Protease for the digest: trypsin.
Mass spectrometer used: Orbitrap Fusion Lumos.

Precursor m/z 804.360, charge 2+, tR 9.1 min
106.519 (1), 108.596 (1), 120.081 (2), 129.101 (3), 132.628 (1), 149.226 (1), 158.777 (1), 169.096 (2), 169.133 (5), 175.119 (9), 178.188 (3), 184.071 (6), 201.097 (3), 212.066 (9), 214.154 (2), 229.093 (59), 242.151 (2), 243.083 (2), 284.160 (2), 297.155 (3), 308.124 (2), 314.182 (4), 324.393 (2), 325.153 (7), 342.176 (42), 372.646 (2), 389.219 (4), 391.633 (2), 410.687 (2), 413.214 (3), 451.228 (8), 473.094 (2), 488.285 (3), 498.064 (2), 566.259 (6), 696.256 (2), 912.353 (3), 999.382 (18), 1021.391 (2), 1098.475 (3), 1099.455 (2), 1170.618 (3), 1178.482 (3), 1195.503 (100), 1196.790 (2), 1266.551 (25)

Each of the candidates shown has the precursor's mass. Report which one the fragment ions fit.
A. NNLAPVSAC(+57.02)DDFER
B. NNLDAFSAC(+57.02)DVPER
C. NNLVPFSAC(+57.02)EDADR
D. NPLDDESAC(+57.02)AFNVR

A; NNLAPVSAC(+57.02)DDFER. Matches (b and y ions) = 10 for A, 4 for B, 4 for C and 1 for D.

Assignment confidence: high
Fragment matches:
- 1195.503: y10
- 229.093: b2
- 342.176: b3
- 1266.551: y11
- 999.382: y8
- 212.066: b2-NH3
- 175.119: y1
- 451.228: y3
- 325.153: b3-NH3
- 566.259: y4
- 314.182: a3
- 912.353: y7
- 413.214: b4
- 1178.482: y10-NH3
- 201.097: a2
- 284.160: internal PVS
- 169.096: internal AP
- 120.081: F immonium